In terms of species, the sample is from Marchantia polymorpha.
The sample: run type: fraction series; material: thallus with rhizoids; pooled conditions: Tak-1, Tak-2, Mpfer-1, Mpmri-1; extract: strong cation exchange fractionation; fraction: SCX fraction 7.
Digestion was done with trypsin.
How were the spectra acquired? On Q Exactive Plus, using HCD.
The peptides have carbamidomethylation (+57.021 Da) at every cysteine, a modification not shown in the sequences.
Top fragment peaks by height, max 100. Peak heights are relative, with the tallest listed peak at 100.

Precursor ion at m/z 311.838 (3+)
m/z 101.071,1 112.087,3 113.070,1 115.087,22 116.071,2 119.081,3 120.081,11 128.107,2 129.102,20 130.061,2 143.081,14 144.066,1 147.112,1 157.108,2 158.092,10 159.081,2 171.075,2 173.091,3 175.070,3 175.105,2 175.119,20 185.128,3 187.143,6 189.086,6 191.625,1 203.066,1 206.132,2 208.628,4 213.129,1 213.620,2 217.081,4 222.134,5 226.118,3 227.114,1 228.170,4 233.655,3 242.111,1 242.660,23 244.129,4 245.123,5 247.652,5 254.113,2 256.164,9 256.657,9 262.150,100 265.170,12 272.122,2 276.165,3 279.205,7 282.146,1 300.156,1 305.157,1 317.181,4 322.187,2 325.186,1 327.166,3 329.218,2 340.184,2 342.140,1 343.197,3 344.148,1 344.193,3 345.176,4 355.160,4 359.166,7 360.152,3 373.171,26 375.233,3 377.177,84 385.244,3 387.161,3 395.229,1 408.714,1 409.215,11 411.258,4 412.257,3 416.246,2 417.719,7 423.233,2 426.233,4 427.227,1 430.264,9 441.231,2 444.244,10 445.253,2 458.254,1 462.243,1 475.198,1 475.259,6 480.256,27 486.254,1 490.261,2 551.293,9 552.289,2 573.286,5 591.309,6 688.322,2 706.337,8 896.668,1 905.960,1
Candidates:
1) VKDTLDSR (confidence 0.99)
Elemental formula: C38H68N12O15 | Share of listed intensity explained: 47% | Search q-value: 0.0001 | Measured neutral mass: 932.492 Da
Annotation:
112.09  imm R-NH3
157.11  y1-H2O
158.09  y1-NH3
175.07  internal-DS-CO
175.12  y1
189.09  internal-DT-CO
203.07  internal-DS
213.62  b4-H2O^2
217.08  internal-DT
228.17  b2
244.13  internal-KD
245.12  y2-NH3
262.15  y2
325.19  b3-H2O
327.17  internal-KDT-H2O
343.20  b3
345.18  internal-KDT
359.17  y3-H2O
360.15  y3-NH3
377.18  y3
408.71  y7-H2O^2
416.25  a4
417.72  y7^2
426.23  b4-H2O
444.24  b4
490.26  y4
591.31  y5
688.32  y6-H2O
706.34  y6